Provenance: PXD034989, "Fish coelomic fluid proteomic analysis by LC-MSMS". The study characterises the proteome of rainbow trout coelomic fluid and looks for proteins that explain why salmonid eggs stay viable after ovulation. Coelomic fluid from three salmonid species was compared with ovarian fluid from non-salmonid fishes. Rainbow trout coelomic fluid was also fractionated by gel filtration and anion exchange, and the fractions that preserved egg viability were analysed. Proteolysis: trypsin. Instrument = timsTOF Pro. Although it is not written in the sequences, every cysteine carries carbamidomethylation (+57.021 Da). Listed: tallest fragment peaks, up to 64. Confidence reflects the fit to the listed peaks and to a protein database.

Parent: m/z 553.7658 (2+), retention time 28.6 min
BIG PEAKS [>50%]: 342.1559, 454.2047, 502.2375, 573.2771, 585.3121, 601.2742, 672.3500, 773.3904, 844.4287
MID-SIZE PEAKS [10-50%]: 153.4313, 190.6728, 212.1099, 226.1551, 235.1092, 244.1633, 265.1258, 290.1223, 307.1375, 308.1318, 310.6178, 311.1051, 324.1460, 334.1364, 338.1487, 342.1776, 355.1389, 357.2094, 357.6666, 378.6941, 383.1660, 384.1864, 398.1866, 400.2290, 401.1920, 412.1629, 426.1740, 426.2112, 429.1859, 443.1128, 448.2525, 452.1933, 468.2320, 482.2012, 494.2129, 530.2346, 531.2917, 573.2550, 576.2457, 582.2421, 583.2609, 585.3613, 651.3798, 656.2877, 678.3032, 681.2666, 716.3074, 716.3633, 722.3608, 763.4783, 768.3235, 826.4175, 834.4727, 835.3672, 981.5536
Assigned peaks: y2+ +PK = 244.16, y4+ +GF = 448.25, y5+ +H = 585.31, y6+ +S = 672.35, y7+ +T = 773.39, y8+ +A = 844.43, b3+ +DFA = 334.14, b7+ = 716.31, y2-H2O+ = 226.16, y7-NH3++ = 378.69, y8-H2O+ = 826.42, a2+ = 235.11, HGF internal = 342.16, TSHG internal = 383.17, SHGF internal = 429.19
Candidate sequences:
1. DFATSHGFPK [99%]
Mods: none
Theoretical neutral mass: 1105.5193 Da
Matched intensity: 36%
Precursor neutral mass: 1105.517 Da
Residues whose order the peaks leave open: D1-F2, P9-K10